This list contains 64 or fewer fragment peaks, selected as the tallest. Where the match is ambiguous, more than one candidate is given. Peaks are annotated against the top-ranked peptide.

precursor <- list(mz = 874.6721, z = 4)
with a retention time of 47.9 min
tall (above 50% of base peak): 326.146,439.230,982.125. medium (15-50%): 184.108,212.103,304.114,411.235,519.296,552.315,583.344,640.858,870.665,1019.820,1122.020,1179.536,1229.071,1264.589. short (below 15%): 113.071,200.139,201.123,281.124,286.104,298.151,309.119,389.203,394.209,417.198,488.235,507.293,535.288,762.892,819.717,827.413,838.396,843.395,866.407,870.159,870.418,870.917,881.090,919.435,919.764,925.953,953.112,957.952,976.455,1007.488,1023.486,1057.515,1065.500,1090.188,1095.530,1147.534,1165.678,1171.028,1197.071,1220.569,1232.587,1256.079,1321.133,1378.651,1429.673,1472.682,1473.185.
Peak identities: y10++ (519.30) | y11 +K (1165.68) | y11++ (583.34) | y12++ +D (640.86) | y14++ +ED (762.89) | y15++ +E (827.41) | y17++ +NM[Oxidation] (957.95) | y18++ +V (1007.49) | y20++ +ND (1122.02) | y21++ +D (1179.54) | y22++ +V (1229.07) | y22+++ (819.72) | y23++ +A (1264.59) | y23+++ (843.40) | y24++ +I (1321.13) | y24+++ (881.09) | y25++ +D (1378.65) | y25+++ (919.44) | y26+++ +T (953.11) | y27++ +S (1472.68) | y27+++ (982.13) | y28+++ +I (1019.82) | y29+++ +L (1057.52) | y30+++ +N (1095.53) | b2 +[Delta:H(2)C(2)]-NA (212.10) | b3 +N (326.15) | b4 +L (439.23) | b5 +I (552.32) | y17-CH4SO++ (925.95) | y21-CH4SO++ (1147.53) | y21-NH3++ (1171.03) | y22-CH4SO++ (1197.07) | y23-CH4SO++ (1232.59) | y23-NH3++ (1256.08) | b3-NH3 (309.12) | b5-NH3 (535.29) | b8-NH3 (838.40) | a1 (113.07) | a2 (184.11) | a3 (298.15) | a4 (411.24) | prec-NH3++++ (870.42) | internal IS (201.12) | internal STD-H2O (286.10) | internal STD (304.11) | internal ISTD (417.20) | prec-NH3++++ iso1 (870.67) | prec-NH3++++ iso2 (870.92) | y25+++ iso1 (919.76) | y27++ iso1 (1473.19)
Proposed sequence: [Delta:H(2)C(2)]-NANLISTDIAVDNDVNM[Oxidation]EEDDKPGPSRPATVR
ID confidence: very likely, 85%
Competing matches: nothing close
Mods: an acetaldehyde adduct on the N-terminus and oxidation on M17
Mass error: +0.3 ppm
Matched intensity: 90%
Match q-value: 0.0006
Protein: Condensin complex subunit capg-1 (capg-1, G5EFJ4)
Protein positions: 1055-1086
Measured neutral mass: 3494.659 Da

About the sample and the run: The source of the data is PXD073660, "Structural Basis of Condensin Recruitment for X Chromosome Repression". Biological source: Caenorhabditis elegans. Experimental condition: treatment: BS3 cross-linking; dose: 0.5 mM BS3; extract: in-gel trypsin digest of cross-linked bands. Digest: trypsin. Mass spectrometer: Orbitrap Ascend.